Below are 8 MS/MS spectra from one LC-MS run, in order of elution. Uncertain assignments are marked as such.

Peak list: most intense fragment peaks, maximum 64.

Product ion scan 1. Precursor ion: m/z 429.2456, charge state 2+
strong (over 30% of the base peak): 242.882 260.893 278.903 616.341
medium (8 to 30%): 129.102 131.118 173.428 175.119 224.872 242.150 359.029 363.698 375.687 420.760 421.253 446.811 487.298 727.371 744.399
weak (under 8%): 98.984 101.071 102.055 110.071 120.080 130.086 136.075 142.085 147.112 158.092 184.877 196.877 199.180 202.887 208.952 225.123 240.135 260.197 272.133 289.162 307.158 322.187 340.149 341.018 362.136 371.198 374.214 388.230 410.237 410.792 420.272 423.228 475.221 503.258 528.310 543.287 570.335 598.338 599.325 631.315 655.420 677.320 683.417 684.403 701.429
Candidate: IQEVVNR
Confidence in the match: 0.98
Molecular formula: C36H64N12O12
Precursor error: -0.0 ppm
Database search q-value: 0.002
Labelled peaks: Q immonium = 101.07; E immonium = 102.06; y1-NH3 = 158.09; y1 = 175.12; b2-NH3 = 225.12; b2 = 242.15; y2-NH3 = 272.13; y2 = 289.16; y6-H2O(2+) = 363.70; y3 = 388.23; y4 = 487.30; y5 = 616.34; y6-NH3 = 727.37; y6 = 744.40

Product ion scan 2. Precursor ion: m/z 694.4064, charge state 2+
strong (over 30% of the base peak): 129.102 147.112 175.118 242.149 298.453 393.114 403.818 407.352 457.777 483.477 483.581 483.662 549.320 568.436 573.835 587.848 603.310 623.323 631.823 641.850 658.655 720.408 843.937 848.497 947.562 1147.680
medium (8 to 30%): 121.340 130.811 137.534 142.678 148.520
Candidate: LQAQVKPYSVVR
Confidence in the match: 0.90
Molecular formula: C63H106N18O17
Precursor error: -0.1 ppm
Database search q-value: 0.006
From protein: Uncharacterized protein (CLOSTASPAR_02918, C0D0Y1)
Labelled peaks: y1 = 175.12; b2 = 242.15; y10(2+) = 573.84; y6 = 720.41; y7 = 848.50; y8 = 947.56

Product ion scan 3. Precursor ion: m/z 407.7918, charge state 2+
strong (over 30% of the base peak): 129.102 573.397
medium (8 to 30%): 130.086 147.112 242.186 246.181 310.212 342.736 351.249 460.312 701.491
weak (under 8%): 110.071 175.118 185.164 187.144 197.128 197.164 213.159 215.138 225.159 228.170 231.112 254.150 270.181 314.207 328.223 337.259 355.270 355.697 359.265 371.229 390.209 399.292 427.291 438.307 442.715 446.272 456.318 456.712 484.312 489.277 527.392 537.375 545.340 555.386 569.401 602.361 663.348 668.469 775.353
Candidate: LKITLVK
Confidence in the match: 0.90
Molecular formula: C39H75N9O9
Precursor error: +0.3 ppm
Labelled peaks: y1-H2O = 129.10; y1-NH3 = 130.09; y1 = 147.11; internal LV-CO = 185.16; internal IT-CO = 187.14; internal IT-H2O = 197.13; internal LV = 213.16; internal IT = 215.14; b2-NH3 = 225.16; y2-H2O = 228.17; b2 = 242.19; y2 = 246.18; internal ITL-H2O = 310.21; internal TLV = 314.21; internal ITL = 328.22; b3-H2O = 337.26; y6-NH3(2+) = 342.74; y6(2+) = 351.25; b3 = 355.27; y3 = 359.27; internal ITLV = 427.29; b4-H2O = 438.31; b4 = 456.32; y4 = 460.31; y5-H2O = 555.39; b5 = 569.40; y5 = 573.40; b6 = 668.47; y6 = 701.49

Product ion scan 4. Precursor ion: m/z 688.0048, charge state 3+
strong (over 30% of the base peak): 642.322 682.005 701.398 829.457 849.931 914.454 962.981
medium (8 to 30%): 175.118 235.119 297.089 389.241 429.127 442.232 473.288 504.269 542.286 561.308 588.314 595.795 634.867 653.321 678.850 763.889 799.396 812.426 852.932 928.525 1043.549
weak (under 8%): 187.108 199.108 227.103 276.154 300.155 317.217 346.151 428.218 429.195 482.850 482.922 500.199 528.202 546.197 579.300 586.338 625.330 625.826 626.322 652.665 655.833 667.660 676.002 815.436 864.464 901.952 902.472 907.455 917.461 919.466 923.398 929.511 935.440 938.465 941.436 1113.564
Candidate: HPETAFEETRTAAFVAER
Confidence in the match: 0.99
Molecular formula: C90H136N26O30
Precursor error: +0.5 ppm
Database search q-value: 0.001
From protein: Amidohydrolase (CLOSTASPAR_05263, C0D7L6)
Labelled peaks: y1 = 175.12; internal PE-CO = 199.11; internal PE = 227.10; b2 = 235.12; internal VAE = 300.16; b3-H2O = 346.15; y10(2+) = 561.31; y11(2+) = 625.83; y11(2+) M+1 = 626.32; y17(3+) = 642.32; parent-H2O(3+) = 682.01; y13(2+) = 763.89; y14(2+) = 799.40; y15(2+) = 849.93; y8 = 864.46; y16(2+) = 914.45; b8-H2O = 923.40; b17-H2O(2+) = 935.44; y17(2+) = 962.98
Likely co-fragmented peptide: ESDDVQLDNIAR, 2+, precursor 687.83. Ions: y4 = 473.29; y5 = 588.31; y6 = 701.40; y7 = 829.46; y8 = 928.53; y9 = 1043.55

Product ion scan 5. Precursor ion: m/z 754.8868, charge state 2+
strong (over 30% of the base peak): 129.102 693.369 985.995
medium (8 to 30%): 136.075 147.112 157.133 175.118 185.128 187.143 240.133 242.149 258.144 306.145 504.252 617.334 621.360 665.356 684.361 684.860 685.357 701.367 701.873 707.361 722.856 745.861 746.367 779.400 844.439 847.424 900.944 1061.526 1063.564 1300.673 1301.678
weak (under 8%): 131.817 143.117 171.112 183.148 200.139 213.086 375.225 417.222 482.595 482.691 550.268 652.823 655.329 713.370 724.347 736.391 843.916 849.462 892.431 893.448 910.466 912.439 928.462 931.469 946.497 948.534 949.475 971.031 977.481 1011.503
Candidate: [+42.0106]-M[+15.9949]QKDVLDFVVEK
Confidence in the match: 0.90
Molecular formula: C67H109N15O22S
Precursor error: -0.1 ppm
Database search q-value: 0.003
From protein: Molecular chaperone Hsp90 (CLOSTASPAR_02932, C0D0Z5)
Labelled peaks: y1-H2O = 129.10; y1 = 147.11; y2-H2O = 258.14; y3 = 375.23; y5 = 621.36; y6 = 736.39; parent-NH3(2+) = 746.37; y7 = 849.46; y8 = 948.53; y9 = 1063.56

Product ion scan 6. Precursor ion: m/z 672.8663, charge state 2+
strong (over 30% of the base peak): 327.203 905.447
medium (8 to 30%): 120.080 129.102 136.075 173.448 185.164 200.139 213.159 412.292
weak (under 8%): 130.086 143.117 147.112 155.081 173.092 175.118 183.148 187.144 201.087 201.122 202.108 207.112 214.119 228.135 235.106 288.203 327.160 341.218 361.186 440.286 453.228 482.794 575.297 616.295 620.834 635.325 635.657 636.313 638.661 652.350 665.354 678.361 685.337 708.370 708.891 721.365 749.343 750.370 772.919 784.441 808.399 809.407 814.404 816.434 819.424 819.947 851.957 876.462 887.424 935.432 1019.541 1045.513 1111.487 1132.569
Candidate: IVNIPSPSGFTGR
Confidence in the match: 0.85
Close rivals: other - 0.15
Molecular formula: C60H97N17O18
Precursor error: -1.3 ppm
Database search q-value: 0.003
From protein: M42 glutamyl aminopeptidase (CLOSTASPAR_00420, C0CTX1)
Labelled peaks: F immonium = 120.08; y1 = 175.12; a2 = 185.16; internal NI-CO = 200.14; b2 = 213.16; internal VN = 214.12; internal NI = 228.14; b3 = 327.20; y7(2+) = 361.19; a4 = 412.29; b4 = 440.29; y9(2+) = 453.23; y7 = 721.37; y8 = 808.40; y9-H2O = 887.42; y9 = 905.45; y11 = 1132.57

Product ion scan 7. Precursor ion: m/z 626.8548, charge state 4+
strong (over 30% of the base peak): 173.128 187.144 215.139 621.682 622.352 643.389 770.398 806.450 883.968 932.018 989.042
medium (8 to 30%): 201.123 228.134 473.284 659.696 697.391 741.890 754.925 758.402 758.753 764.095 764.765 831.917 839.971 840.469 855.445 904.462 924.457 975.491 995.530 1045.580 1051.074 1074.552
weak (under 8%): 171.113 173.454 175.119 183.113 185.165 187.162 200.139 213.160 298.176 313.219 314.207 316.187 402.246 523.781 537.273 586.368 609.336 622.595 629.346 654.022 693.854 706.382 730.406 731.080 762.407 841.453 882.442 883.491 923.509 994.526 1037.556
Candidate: TLTVINPSGLHLRPAGVLSQTAMK
Confidence in the match: 0.90
Molecular formula: C110H190N32O32S
Precursor error: -1.7 ppm
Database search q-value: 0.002
From protein: HPr family phosphocarrier protein (WMQ36_17140, A0ABV1D8I3)
Labelled peaks: internal GL = 171.11; internal TV-CO = 173.13; internal TV-H2O = 183.11; internal VI-CO = 185.17; a2 = 187.14; internal IN-CO = 200.14; internal TV = 201.12; internal VI = 213.16; b2 = 215.14; internal IN = 228.13; b3-H2O = 298.18; internal LTV = 314.21; b3 = 316.19; y18(3+) = 621.68; parent-H2O(4+) = 622.35; parent-NH3(4+) = 622.60; y19(3+) = 659.70; y20(3+) = 697.39; y21(3+) = 730.41; y14(2+) = 754.93; y22(3+) = 764.10; y16(2+) = 839.97; y16(2+) M+1 = 840.47; b9 = 883.49; y18-NH3(2+) = 923.51; y18(2+) = 932.02; y19(2+) = 989.04; y20(2+) = 1045.58

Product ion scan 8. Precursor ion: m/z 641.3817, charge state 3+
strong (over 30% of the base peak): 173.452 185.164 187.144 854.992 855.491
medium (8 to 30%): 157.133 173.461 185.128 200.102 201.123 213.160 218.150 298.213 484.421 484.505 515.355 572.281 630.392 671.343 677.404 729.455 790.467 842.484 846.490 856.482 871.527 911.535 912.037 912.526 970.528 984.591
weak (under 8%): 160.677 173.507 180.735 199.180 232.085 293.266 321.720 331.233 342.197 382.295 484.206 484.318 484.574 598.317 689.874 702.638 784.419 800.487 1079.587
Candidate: unknown

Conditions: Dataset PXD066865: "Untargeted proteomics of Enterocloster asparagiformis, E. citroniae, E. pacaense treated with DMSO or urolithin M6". Sample conditions: material: cell lysate; treatment: vehicle (DMSO); time: 4 h. Digestion protease: trypsin. Instrument: Orbitrap Fusion.